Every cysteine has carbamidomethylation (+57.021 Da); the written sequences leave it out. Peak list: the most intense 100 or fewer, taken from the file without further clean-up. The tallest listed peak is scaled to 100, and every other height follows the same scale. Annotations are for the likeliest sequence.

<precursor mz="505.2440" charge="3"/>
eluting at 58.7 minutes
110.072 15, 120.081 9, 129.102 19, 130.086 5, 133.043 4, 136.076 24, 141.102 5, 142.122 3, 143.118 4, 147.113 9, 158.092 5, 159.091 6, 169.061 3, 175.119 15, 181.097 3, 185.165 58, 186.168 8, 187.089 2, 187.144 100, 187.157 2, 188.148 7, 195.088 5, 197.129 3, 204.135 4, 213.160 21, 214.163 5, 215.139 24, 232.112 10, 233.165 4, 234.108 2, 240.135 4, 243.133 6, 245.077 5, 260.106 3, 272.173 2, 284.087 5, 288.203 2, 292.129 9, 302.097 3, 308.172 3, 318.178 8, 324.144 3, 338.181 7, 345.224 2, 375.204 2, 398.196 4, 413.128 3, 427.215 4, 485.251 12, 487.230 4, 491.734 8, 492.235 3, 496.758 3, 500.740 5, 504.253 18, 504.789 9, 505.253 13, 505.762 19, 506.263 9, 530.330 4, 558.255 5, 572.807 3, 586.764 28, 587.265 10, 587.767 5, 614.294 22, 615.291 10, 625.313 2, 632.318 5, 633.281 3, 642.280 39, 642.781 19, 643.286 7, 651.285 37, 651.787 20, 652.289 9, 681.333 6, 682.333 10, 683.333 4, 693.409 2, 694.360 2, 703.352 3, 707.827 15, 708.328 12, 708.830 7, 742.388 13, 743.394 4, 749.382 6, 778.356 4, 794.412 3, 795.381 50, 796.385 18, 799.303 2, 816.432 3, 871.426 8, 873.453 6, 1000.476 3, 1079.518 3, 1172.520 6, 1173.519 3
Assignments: y1+ +R 175.119 | y2+ +Y 338.181 | y3+ +F 485.251 | y4+ +E 614.294 | y5+ +K 742.388 | y6+ +E 871.426 | y7+ +E 1000.476 | y7++ 500.740 | y8++ +D 558.255 | y9+ +G 1172.520 | y9++ 586.764 | y10++ +E 651.285 | y11++ +L 707.827 | b2+ +VL 213.160 | y1-NH3+ 158.092 | y6-H2O++ 427.215 | y7-H2O++ 491.734 | y10-H2O++ 642.280 | a2+ 185.165 | int. LE-CO 215.139 | int. LE 243.133 | int. DE 245.077 | int. EGD-H2O 284.087 | int. EGD 302.097 | immonium F 120.081 | immonium Y 136.076 | a2+ M+1 186.168 | b2+ M+1 214.163 | y7-H2O++ M+1 492.235 | y9++ M+1 587.265 | y9++ M+2 587.767 | y10-H2O++ M+1 642.781 | y10-H2O++ M+2 643.286 | y10++ M+1 651.787 | y10++ M+2 652.289 | y11++ M+1 708.328 | y11++ M+2 708.830 | y5+ M+1 743.394 | y9+ M+1 1173.519
Plausible peptides:
1) VLEGDEEKEFYR (0.99)
Molecular formula: C67H100N16O24 | Monoisotopic mass: 1512.7096 Da | Explained intensity: 51% | Cleavages seen: 11 of 11 | Order taken from the database: none
Likely co-fragmented peptide: HGLWGDGLR (2+), giving b2+ 195.088 | y2+ 288.203 | b3+ 308.172 | y3+ 345.224 | y6+ 703.352 | y7+ 816.432 | y8+ 873.453

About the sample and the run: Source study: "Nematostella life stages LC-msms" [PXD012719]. The sample originates from Nematostella vectensis. Proteins were digested with trypsin. Spectra were recorded on Q Exactive using HCD fragmentation.